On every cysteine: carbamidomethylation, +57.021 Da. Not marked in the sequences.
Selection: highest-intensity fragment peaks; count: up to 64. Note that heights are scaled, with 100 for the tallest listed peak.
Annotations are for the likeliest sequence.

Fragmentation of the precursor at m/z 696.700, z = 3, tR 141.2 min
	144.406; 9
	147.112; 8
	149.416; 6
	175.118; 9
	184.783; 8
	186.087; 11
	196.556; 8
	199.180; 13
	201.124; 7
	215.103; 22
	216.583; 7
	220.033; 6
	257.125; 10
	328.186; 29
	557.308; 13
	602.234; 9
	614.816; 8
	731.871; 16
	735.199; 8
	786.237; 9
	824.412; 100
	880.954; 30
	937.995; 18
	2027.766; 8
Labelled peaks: y1 +R (175.118); y10^2+ (557.308); y11^2+ +D (614.816); y13^2+ +AY (731.871); y15^2+ +GQ (824.412); y16^2+ +L (880.954); b2 +VD (215.103); b3 +L (328.186); internal GQ (186.087); internal GQA (257.125)
Candidate: VDLLGQAYDELGQLAGNRR 90%
Modified residues: none
Chemical formula: C89H146N28O30
Explained intensity: 67%
Bonds covered: 7 of 18
Protein: Spectrin beta chain (SPTBN2, A0A671YL46)
Organism: Sparus aurata
Precursor neutral mass: 2087.078 Da

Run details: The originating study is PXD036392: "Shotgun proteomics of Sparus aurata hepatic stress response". Source species: Sparus aurata. Sample details: material: liver; trial: overcrowding; time: 54 days. The proteins underwent trypsin digestion. Run on Q Exactive.